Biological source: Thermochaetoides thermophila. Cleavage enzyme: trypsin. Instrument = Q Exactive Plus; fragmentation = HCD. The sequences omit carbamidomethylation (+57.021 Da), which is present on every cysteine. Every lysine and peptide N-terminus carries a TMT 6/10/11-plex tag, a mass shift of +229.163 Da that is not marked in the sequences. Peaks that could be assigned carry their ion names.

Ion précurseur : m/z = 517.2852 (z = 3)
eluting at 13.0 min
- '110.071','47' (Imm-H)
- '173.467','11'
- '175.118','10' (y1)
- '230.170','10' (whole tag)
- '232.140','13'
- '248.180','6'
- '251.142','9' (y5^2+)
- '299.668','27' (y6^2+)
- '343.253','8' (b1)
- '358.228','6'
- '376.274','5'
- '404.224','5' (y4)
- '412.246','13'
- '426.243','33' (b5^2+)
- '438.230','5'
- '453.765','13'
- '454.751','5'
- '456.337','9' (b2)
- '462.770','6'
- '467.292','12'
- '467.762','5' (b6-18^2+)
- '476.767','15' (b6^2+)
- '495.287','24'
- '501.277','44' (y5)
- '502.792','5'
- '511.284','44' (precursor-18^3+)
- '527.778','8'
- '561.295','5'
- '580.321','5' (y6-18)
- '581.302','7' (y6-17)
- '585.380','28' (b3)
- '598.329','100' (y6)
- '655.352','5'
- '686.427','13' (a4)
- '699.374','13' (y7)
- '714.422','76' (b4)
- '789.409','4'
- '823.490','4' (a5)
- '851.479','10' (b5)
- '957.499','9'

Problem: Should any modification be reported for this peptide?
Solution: No modifications to list.

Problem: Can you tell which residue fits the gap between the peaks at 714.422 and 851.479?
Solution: The spacing of 137.057 matches histidine (H), whose residue mass is 137.059.

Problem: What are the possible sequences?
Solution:
#1 LLEEHTPPASAR	90%

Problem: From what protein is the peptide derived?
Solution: Putative proteasome regulatory protein (CTHT_0008900, G0S065, Chaetomium thermophilum), residues 128 to 139.